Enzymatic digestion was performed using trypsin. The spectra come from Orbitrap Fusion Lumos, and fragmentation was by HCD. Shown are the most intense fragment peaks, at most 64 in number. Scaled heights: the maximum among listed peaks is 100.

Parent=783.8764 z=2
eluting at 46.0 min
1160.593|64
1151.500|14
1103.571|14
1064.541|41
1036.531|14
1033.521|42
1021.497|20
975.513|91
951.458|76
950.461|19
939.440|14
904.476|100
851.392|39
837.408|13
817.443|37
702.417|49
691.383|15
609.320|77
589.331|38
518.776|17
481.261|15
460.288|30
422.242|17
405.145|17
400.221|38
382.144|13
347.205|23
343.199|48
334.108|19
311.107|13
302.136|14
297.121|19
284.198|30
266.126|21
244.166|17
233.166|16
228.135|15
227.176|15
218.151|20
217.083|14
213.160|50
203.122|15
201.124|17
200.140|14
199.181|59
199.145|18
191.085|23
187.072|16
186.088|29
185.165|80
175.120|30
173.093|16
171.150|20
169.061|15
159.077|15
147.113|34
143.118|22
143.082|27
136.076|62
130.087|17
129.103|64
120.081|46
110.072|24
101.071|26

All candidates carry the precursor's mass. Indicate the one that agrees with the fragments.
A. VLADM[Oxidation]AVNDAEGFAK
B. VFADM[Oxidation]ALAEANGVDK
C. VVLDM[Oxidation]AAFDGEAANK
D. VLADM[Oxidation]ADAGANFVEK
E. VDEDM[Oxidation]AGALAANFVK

A, that is, VLADM[Oxidation]AVNDAEGFAK. Matched b and y ions by option: 8 for A, 1 for B, 3 for C, 5 for D and 1 for E.

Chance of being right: 0.99
Annotated peaks: y1 147.113, y2 218.151, y4 422.242, y8 851.392, y9 950.461, y10 1021.497, b2 213.160, b3 284.198, y1-H2O 129.103, y1-NH3 130.087, y2-H2O 200.140, y2-NH3 201.124, y11-NH3 1151.500, a2 185.165, int(ADM[Oxidation]) 334.108, int(ADM[Oxidation]A) 405.145, immonium F 120.081
Apparently also in the isolation window: VMIHQPMGGIQGQASDIEITAR, 3+, precursor 784.73. Ions: y1 175.120, y3 347.205, y4 460.288, b4 481.261, y5 589.331, b5 609.320, y6 702.417, y7 817.443, b7 837.408, y8 904.476, b9 951.458, y9 975.513, b10 1064.541, y10 1103.571, y11 1160.593